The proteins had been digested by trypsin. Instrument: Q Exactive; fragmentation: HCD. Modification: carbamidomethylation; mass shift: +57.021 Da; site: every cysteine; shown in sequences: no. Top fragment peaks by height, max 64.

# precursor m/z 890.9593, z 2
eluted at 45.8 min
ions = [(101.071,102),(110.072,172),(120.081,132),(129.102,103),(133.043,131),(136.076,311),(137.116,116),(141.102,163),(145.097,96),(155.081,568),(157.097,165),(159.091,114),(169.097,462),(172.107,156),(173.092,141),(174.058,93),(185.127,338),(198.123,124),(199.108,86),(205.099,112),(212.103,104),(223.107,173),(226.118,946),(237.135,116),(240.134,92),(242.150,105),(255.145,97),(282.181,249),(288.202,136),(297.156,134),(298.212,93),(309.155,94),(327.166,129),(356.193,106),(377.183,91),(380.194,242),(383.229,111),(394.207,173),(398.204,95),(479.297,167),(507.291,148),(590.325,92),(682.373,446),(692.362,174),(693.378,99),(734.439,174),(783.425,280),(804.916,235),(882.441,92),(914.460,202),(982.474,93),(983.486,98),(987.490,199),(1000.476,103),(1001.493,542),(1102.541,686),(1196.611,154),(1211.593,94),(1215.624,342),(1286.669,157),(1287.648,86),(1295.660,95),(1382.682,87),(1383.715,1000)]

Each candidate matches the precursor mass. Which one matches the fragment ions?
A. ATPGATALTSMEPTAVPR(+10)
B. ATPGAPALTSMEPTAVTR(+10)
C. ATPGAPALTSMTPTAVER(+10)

Option C.

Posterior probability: 99%
Ion assignments:
185.127 y1+
682.373 y6+
783.425 y7+
914.460 y8+
1001.493 y9+
1102.541 y10+
1215.624 y11+
1286.669 y12+
1383.715 y13+
692.362 y13++
804.916 y16++
173.092 b2+
327.166 b4+
398.204 b5+
1196.611 b13+
983.486 y9-H2O+
155.081 b2-H2O+
309.155 b4-H2O+
380.194 b5-H2O+
145.097 a2+
242.150 a3+
882.441 p-NH3++
141.102 int AP-CO
169.097 int AP
199.108 int TP
226.118 int PGA
240.134 int APA
282.181 int PAL
297.156 int GAPA
383.229 int PALT
394.207 int PGAPA
507.291 int PGAPAL